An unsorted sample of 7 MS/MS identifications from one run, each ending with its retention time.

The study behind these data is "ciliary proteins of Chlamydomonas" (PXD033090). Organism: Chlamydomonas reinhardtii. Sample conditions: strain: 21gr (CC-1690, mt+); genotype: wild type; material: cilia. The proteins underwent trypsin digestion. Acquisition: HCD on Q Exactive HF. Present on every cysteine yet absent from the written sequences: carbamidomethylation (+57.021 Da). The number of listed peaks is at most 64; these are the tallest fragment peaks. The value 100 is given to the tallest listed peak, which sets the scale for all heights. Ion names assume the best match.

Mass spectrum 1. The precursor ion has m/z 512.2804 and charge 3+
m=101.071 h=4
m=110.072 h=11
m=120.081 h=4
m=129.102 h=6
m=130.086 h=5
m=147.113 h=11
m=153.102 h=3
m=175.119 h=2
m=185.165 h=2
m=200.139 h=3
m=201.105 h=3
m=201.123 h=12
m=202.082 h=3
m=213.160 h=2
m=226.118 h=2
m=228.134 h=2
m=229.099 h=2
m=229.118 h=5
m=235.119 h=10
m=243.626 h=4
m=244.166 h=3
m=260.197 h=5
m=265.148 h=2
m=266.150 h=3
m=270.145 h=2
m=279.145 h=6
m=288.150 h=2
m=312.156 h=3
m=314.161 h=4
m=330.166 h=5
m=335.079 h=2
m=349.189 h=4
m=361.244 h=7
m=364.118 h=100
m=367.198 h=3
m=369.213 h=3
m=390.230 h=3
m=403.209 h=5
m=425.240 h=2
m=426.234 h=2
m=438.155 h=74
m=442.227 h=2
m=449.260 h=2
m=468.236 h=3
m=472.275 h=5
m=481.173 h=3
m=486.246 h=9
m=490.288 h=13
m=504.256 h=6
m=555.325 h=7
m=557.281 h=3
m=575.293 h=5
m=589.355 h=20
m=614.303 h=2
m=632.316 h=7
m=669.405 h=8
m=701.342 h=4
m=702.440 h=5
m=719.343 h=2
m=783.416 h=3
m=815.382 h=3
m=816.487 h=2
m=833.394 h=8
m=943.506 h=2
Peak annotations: [(147.11, "y(1) +K"), (260.20, "y(2) +I"), (361.24, "y(3) +T"), (490.29, "y(4) +E"), (589.36, "y(5) +V"), (702.44, "y(6) +L"), (816.49, "y(7) +N"), (235.12, "b(2) +HP"), (403.21, "b(4) +PA"), (504.26, "b(5) +T"), (575.29, "b(6) +A"), (288.15, "b(6)^2"), (632.32, "b(7) +G"), (719.34, "b(8) +S"), (833.39, "b(9) +N"), (129.10, "y(1)-H2O"), (130.09, "y(1)-NH3"), (472.28, "y(4)-H2O"), (943.51, "y(9)-NH3"), (314.16, "b(3)-H2O"), (486.25, "b(5)-H2O"), (243.63, "b(5)-H2O^2"), (557.28, "b(6)-H2O"), (279.15, "b(6)-H2O^2"), (614.30, "b(7)-H2O"), (701.34, "b(8)-H2O"), (815.38, "b(9)-H2O"), (266.15, "internal PPA"), (270.15, "internal PAT"), (312.16, "internal VET-H2O"), (330.17, "internal VET"), (367.20, "internal PPAT"), (110.07, "immonium H")]
Proposed peptides:
* HPPATAGSNLVETIK | 0.99
Recorded at 50.1 min

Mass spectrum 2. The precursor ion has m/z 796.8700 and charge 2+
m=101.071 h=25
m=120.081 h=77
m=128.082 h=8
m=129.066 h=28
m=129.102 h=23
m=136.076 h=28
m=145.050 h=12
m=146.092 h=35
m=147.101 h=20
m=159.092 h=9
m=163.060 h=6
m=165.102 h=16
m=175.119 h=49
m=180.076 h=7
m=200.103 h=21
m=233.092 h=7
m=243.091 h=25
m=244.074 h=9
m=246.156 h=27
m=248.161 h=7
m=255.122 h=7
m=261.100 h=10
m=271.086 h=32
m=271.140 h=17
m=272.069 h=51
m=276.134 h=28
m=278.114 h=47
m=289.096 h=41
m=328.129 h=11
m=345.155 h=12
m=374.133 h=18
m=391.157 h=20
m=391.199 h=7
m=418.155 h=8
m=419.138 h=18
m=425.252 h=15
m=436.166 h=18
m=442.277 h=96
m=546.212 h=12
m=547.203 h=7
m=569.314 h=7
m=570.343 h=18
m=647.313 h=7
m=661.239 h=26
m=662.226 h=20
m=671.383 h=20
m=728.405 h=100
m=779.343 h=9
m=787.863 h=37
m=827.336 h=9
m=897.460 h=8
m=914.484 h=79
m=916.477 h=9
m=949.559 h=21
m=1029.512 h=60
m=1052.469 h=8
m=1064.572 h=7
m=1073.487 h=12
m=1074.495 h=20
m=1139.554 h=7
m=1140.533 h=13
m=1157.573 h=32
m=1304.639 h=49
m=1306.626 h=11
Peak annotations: [(175.12, "y(1) +R"), (246.16, "y(2) +A"), (442.28, "y(4) +PV"), (671.38, "y(6) +TQ"), (728.41, "y(7) +G"), (914.48, "y(8) +W"), (1029.51, "y(9) +D"), (1157.57, "y(10) +Q"), (1304.64, "y(11) +F"), (289.10, "b(2) +QC"), (436.17, "b(3) +F"), (425.25, "y(4)-NH3"), (897.46, "y(8)-NH3"), (1139.55, "y(10)-H2O"), (271.09, "b(2)-H2O"), (272.07, "b(2)-NH3"), (418.16, "b(3)-H2O"), (419.14, "b(3)-NH3"), (546.21, "b(4)-H2O"), (661.24, "b(5)-H2O"), (662.23, "b(5)-NH3"), (101.07, "a(1)"), (261.10, "a(2)"), (787.86, "p-H2O^2"), (276.13, "internal FQ"), (345.16, "internal WGT"), (120.08, "immonium F"), (159.09, "immonium W")]
Proposed peptides:
* QCFQDWGTQPVAR | 0.99
Recorded at 70.4 min

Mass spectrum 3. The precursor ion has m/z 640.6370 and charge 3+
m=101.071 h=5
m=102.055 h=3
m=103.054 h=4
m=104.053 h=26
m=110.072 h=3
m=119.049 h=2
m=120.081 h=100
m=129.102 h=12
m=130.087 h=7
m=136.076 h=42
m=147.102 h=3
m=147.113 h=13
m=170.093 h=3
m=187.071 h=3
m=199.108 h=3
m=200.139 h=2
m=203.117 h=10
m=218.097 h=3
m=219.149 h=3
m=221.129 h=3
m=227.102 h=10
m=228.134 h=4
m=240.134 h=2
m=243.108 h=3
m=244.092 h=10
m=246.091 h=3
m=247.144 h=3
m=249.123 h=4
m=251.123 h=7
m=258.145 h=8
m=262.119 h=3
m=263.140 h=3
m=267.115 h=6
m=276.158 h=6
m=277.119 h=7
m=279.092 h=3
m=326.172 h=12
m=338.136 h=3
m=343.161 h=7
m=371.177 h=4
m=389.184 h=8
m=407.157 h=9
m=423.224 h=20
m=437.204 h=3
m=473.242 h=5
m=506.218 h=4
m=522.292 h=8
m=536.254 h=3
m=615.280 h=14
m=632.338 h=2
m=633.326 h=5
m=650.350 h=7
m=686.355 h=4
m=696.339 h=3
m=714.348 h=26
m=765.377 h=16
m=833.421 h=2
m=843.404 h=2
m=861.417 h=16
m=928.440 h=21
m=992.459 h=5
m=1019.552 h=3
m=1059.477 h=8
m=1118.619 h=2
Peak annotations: [(147.11, "y(1) +K"), (276.16, "y(2) +E"), (423.22, "y(3) +F"), (522.29, "y(4) +V"), (650.35, "y(5) +Q"), (765.38, "y(6) +D"), (928.44, "y(7) +Y"), (1059.48, "y(8) +M"), (389.18, "b(3) +KME"), (615.28, "b(5) +PE"), (714.35, "b(6) +V"), (861.42, "b(7) +F"), (992.46, "b(8) +M"), (129.10, "y(1)-H2O"), (130.09, "y(1)-NH3"), (258.15, "y(2)-H2O"), (632.34, "y(5)-H2O"), (633.33, "y(5)-NH3"), (371.18, "b(3)-H2O"), (696.34, "b(6)-H2O"), (843.40, "b(7)-H2O"), (686.36, "a(6)"), (833.42, "a(7)"), (199.11, "internal EP-CO"), (200.14, "internal QV-CO"), (219.15, "internal VF-CO"), (227.10, "internal EP"), (228.13, "internal QV"), (244.09, "internal DQ"), (247.14, "internal VF"), (249.12, "internal FE-CO"), (277.12, "internal FE"), (326.17, "internal PEV"), (343.16, "internal DQV"), (407.16, "internal YDQ"), (473.24, "internal PEVF"), (101.07, "immonium Q"), (102.06, "immonium E"), (104.05, "immonium M"), (120.08, "immonium F"), (136.08, "immonium Y")]
Proposed peptides:
* KMEPEVFMYDQVFEK | 0.99
Recorded at 112.8 min

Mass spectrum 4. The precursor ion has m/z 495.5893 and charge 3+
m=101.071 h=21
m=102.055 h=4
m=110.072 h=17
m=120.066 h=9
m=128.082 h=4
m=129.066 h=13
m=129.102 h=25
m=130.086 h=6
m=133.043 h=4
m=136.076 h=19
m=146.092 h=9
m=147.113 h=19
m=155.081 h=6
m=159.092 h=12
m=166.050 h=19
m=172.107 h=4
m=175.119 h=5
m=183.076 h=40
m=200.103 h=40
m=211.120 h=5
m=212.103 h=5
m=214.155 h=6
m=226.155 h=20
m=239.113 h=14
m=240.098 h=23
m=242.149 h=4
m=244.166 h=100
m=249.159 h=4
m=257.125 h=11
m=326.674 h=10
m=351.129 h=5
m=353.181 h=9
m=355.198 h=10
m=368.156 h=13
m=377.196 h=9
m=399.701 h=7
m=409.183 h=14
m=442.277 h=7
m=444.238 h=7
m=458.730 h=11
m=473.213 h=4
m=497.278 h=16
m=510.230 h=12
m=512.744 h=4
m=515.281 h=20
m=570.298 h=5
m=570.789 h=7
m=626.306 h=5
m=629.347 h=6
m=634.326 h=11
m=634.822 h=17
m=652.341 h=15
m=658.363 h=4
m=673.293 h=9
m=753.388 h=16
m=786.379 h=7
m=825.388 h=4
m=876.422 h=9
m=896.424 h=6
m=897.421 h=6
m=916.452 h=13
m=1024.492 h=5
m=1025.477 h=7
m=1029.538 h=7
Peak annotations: [(147.11, "y(1) +K"), (244.17, "y(2) +P"), (515.28, "y(5) +AAE"), (652.34, "y(6) +H"), (326.67, "y(6)^2"), (753.39, "y(7) +T"), (377.20, "y(7)^2"), (916.45, "y(8) +Y"), (458.73, "y(8)^2"), (1029.54, "y(9) +L"), (200.10, "b(2) +AQ"), (129.10, "y(1)-H2O"), (130.09, "y(1)-NH3"), (226.16, "y(2)-H2O"), (355.20, "y(3)-H2O"), (634.33, "y(6)-H2O"), (570.30, "y(10)-H2O^2"), (570.79, "y(10)-NH3^2"), (634.82, "y(11)-NH3^2"), (183.08, "b(2)-NH3"), (1024.49, "b(9)-NH3"), (512.74, "b(9)-NH3^2"), (172.11, "a(2)"), (211.12, "internal TH-CO"), (214.16, "internal QL-CO"), (239.11, "internal TH"), (242.15, "internal QL"), (257.13, "internal QQ"), (409.18, "internal HAAE"), (473.21, "internal YTHA"), (101.07, "immonium Q"), (102.06, "immonium E"), (110.07, "immonium H"), (136.08, "immonium Y")]
Proposed peptides:
* AQQQLYTHAAEPK | 0.99
Recorded at 10.9 min

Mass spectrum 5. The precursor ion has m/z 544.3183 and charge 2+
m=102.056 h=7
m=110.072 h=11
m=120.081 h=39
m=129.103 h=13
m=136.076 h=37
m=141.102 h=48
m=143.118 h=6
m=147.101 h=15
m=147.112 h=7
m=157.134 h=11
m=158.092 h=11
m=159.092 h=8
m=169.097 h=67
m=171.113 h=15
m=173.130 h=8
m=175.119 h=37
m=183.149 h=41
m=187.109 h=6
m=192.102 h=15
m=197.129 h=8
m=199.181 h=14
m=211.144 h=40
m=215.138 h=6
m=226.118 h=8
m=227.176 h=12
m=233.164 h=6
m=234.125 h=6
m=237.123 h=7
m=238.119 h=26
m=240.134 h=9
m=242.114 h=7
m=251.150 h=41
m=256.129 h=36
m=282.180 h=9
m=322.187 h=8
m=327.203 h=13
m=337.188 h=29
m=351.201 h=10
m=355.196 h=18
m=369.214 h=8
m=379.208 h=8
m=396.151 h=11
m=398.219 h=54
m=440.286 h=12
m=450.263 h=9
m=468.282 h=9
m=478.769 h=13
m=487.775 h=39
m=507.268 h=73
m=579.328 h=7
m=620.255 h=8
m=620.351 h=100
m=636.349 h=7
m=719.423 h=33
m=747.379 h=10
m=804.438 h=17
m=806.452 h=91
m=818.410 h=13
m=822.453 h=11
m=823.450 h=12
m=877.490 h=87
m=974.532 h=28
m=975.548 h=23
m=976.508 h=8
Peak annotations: [(175.12, "y(1) +R"), (322.19, "y(2) +F"), (379.21, "y(3) +G"), (507.27, "y(5) +GA"), (620.35, "y(6) +L"), (719.42, "y(7) +V"), (806.45, "y(8) +S"), (877.49, "y(9) +A"), (974.53, "y(10) +P"), (487.78, "y(10)^2"), (211.14, "b(2) +LP"), (282.18, "b(3) +A"), (369.21, "b(4) +S"), (468.28, "b(5) +V"), (158.09, "y(1)-NH3"), (478.77, "y(10)-H2O^2"), (351.20, "b(4)-H2O"), (183.15, "a(2)"), (440.29, "a(5)"), (141.10, "internal PA-CO"), (143.12, "internal LG-CO"), (169.10, "internal PA"), (171.11, "internal LG"), (187.11, "internal SV"), (238.12, "internal PAS-H2O"), (256.13, "internal PAS"), (355.20, "internal PASV"), (120.08, "immonium F")]
Proposed peptides:
* LPASVLGAGFR | 0.99
Recorded at 97.0 min

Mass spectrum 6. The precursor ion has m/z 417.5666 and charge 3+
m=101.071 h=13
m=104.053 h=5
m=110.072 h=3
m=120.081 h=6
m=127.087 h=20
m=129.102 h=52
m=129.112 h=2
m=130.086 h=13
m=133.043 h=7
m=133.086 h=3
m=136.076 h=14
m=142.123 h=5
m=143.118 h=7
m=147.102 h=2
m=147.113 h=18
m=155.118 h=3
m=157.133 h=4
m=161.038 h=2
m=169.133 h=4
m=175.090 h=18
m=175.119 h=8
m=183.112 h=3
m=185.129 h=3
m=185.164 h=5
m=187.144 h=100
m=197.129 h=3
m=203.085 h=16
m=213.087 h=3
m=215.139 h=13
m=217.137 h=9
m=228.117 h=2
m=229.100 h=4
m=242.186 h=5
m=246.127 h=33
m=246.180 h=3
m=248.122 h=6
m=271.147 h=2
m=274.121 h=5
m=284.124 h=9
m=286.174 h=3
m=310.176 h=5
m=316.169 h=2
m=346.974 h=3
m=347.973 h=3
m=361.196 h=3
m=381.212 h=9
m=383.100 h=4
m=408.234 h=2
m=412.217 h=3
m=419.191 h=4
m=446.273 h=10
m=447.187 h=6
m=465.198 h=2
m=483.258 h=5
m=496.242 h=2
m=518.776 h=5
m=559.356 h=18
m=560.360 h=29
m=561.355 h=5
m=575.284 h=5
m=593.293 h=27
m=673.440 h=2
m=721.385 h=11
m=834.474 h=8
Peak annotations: [(147.11, "y(1) +K"), (310.18, "y(2) +Y"), (381.21, "y(3) +A"), (496.24, "y(4) +D"), (593.29, "y(5) +P"), (721.39, "y(6) +K"), (361.20, "y(6)^2"), (834.47, "y(7) +I"), (483.26, "y(8)^2 +M"), (518.78, "y(9)^2 +A"), (215.14, "b(2) +TL"), (286.17, "b(3) +A"), (129.10, "y(1)-H2O"), (130.09, "y(1)-NH3"), (575.28, "y(5)-H2O"), (197.13, "b(2)-H2O"), (187.14, "a(2)"), (157.13, "internal LA-CO"), (175.09, "internal AM-CO"), (185.13, "internal LA"), (203.09, "internal AM"), (213.09, "internal PD"), (242.19, "internal IK"), (284.12, "internal PDA"), (316.17, "internal LAM"), (412.22, "internal KPDA"), (447.19, "internal PDAY"), (104.05, "immonium M"), (136.08, "immonium Y")]
Proposed peptides:
* TLAMIKPDAYK | 0.99
Recorded at 55.0 min

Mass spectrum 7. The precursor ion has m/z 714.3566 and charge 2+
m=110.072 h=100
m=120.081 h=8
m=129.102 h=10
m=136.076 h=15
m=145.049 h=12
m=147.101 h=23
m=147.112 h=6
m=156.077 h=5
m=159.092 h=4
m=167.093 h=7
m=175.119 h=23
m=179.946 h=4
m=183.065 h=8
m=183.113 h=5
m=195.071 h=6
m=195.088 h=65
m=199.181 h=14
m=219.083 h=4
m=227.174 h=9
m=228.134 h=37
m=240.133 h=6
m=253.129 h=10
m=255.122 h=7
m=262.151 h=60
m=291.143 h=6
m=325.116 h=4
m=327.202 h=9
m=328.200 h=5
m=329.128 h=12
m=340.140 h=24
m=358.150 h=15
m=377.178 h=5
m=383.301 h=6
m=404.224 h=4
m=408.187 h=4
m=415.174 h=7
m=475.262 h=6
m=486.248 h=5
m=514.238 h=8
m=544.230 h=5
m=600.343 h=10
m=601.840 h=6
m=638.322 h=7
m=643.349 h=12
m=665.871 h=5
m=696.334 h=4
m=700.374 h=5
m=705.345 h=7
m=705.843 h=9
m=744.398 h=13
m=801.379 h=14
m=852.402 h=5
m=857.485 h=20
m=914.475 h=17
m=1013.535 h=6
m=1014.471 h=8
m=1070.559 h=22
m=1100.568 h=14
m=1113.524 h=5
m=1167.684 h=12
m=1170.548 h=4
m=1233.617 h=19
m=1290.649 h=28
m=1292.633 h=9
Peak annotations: [(175.12, "y(1) +R"), (404.22, "y(4) +TGA"), (475.26, "y(5) +A"), (638.32, "y(6) +Y"), (801.38, "y(7) +Y"), (914.48, "y(8) +L"), (1013.54, "y(9) +V"), (1070.56, "y(10) +G"), (1233.62, "y(11) +Y"), (1290.65, "y(12) +G"), (195.09, "b(2) +HG"), (358.15, "b(3) +Y"), (415.17, "b(4) +G"), (514.24, "b(5) +V"), (340.14, "b(3)-H2O"), (167.09, "a(2)"), (486.25, "a(5)"), (705.35, "p-H2O^2"), (705.84, "p-NH3^2"), (377.18, "internal GYGV"), (110.07, "immonium H"), (136.08, "immonium Y")]
Proposed peptides:
* HGYGVLYYATGAR | 0.99
Further peaks fit a co-eluting peptide: CPAGWITPAAGTAR (2+, m/z 714.86): b(3) 329.13, y(7) 643.35, y(8) 744.40, y(9) 857.49
Recorded at 68.3 min